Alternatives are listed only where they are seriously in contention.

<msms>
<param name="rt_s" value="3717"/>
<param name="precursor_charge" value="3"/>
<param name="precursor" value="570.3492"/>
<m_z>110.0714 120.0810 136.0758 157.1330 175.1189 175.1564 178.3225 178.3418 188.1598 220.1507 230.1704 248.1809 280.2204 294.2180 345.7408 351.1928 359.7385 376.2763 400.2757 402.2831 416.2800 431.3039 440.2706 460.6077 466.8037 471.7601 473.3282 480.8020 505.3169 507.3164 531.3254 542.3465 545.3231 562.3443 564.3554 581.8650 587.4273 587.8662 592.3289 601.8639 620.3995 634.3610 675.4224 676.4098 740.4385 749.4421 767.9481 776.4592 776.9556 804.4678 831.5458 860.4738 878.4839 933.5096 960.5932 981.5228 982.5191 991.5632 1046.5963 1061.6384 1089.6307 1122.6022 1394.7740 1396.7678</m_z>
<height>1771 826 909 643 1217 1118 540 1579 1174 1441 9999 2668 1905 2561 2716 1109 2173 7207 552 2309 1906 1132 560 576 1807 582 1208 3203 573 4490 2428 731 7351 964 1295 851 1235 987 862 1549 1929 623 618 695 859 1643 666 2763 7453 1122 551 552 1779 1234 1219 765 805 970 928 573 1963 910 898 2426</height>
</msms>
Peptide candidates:
1. (tmt)-K(tmt)MLEEIMK(tmt) [near certain]
Elemental formula: C68[13C]12H140N13[15N]3O19S2; Matched intensity: 48%; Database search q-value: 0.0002; Species: Homo sapiens
Peak identities: 230.17 tag ion | 294.22 b1++ | 359.74 b2++ | 376.28 y1 | 416.28 b3++ | 480.80 b4++ | 507.32 y2 | 545.32 b5++ | 587.43 b1 | 601.86 b6++ | 620.40 y3 | 749.44 y4 | 831.55 b3 | 860.47 y5-H2O | 878.48 y5 | 960.59 b4 | 991.56 y6 | 1061.64 a5 | 1089.63 b5 | 1122.60 y7

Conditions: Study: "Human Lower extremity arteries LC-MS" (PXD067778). The sample was taken from Homo sapiens. Lower extremity artery tissue from amputations; proteins digested and TMT6-labelled, pooled, analysed by LC-MS/MS on a TripleTOF 5600 with a 95 min gradient, two repeat injections. Conditions of this sample: material: lower extremity artery. Protein cleavage by trypsin. Instrument used: TripleTOF 5600. Fragmentation used: HCD.